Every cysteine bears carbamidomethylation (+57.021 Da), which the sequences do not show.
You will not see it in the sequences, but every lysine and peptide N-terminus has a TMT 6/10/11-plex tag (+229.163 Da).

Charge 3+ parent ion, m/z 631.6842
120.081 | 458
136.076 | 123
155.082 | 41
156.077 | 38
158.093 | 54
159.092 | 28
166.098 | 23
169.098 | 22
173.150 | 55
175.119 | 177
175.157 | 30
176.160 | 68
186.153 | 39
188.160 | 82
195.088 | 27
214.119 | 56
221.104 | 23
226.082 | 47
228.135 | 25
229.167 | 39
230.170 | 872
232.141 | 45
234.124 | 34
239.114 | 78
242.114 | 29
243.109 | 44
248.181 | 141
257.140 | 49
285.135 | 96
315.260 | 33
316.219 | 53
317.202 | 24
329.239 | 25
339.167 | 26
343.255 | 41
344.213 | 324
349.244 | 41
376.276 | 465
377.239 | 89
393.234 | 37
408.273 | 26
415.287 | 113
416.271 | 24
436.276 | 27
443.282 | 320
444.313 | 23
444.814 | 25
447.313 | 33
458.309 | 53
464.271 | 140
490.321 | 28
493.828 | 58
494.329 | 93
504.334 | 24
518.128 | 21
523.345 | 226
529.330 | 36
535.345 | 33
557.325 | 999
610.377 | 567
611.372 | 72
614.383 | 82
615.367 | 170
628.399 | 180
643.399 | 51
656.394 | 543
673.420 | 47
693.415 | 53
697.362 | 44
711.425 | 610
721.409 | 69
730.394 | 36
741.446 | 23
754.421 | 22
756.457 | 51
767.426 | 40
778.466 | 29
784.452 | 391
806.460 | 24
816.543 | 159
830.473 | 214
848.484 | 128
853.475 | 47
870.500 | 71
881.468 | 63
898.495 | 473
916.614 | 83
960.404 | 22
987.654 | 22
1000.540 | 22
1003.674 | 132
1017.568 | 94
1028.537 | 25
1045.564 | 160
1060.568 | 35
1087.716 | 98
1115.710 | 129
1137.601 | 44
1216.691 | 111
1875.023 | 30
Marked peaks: y1 (376.276); y2 (523.345); y3 (610.377); y4 (711.425); y5 (848.484); b1 (344.213); b2 (443.282); b3 (557.325); b4 (656.394); b5 (784.452); b6 (898.495); b7 (1045.564); y4-H2O (693.415); y5-H2O (830.473); b5-NH3 (767.426); b6-NH3 (881.468); b7-NH3 (1028.537); a1 (316.219); a2 (415.287); a3 (529.330); a4 (628.399); a5 (756.457); a6 (870.500); a7 (1017.568); int(VN) (214.119); int(HT-H2O) (221.104); int(VQ) (228.135); int(HT) (239.114); int(QN) (243.109); int(FH-CO) (257.140); int(FH) (285.135); imm(F) (120.081); cleaved tag (230.170)
Best match: NVNVQNFHTSFK
Confidence: 0.99
Close rivals: -
Chemical formula: C80[13C]8H135N21[15N]2O23
Monoisotopic mass: 1892.0310 Da
Cleavages seen: 11 of 11
Observed mass: 1892.031 Da
Order not shown by the fragments: none

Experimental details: The proteins underwent trypsin digestion. Tandem mass spectra were obtained on Q Exactive. Where isotope peaks gave a fragment's charge, it was converted to its singly charged m/z.